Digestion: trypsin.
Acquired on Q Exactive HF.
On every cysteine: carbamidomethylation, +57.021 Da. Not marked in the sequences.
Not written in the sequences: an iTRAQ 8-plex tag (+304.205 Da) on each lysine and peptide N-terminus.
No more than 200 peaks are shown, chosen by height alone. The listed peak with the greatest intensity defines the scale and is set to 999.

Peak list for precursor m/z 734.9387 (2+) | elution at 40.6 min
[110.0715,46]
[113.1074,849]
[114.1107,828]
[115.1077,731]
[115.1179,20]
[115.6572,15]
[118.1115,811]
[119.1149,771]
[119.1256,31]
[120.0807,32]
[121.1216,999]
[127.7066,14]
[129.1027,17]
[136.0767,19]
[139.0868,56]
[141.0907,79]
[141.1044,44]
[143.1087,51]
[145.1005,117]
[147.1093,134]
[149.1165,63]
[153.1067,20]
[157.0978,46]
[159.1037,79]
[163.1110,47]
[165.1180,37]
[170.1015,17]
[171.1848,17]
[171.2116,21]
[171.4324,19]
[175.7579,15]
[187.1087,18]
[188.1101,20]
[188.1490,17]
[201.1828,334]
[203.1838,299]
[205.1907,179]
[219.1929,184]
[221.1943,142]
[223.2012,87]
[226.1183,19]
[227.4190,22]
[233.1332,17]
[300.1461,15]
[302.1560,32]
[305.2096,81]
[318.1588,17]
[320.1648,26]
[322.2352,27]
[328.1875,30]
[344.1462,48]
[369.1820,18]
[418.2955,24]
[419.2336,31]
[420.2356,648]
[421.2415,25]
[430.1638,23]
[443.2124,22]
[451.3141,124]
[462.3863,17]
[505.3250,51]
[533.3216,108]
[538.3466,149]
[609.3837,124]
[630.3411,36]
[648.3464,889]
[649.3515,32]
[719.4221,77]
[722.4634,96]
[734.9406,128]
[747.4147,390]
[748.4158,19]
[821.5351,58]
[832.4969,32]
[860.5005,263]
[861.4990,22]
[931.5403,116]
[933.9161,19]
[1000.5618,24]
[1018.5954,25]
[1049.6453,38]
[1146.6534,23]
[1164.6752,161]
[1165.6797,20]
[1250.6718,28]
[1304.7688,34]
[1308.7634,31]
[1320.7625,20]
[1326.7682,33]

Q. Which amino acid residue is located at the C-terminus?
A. It is lysine (K).

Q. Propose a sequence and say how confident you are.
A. DLDVLASK - 99%

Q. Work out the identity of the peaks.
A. 113.1074 -> reporter ion, 114.1107 -> reporter ion, 115.1077 -> reporter ion, 115.1179 -> reporter ion, 118.1115 -> reporter ion, 119.1149 -> reporter ion, 121.1216 -> reporter ion, 305.2096 -> cleaved tag, 328.1875 -> int. LDV, 420.2356 -> b1, 421.2415 -> b1 13C, 451.3141 -> y1, 505.3250 -> a2, 533.3216 -> b2, 538.3466 -> y2, 609.3837 -> y3, 630.3411 -> b3-H2O, 648.3464 -> b3, 649.3515 -> b3 13C, 719.4221 -> a4, 722.4634 -> y4, 734.9406 -> prec 2+, 747.4147 -> b4, 748.4158 -> b4 13C, 821.5351 -> y5, 860.5005 -> b5, 861.4990 -> b5 13C, 931.5403 -> b6, 1000.5618 -> b7-H2O, 1049.6453 -> y7

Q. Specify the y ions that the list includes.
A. y1, y2, y3, y4, y5 and y7.

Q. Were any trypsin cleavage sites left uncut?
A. None.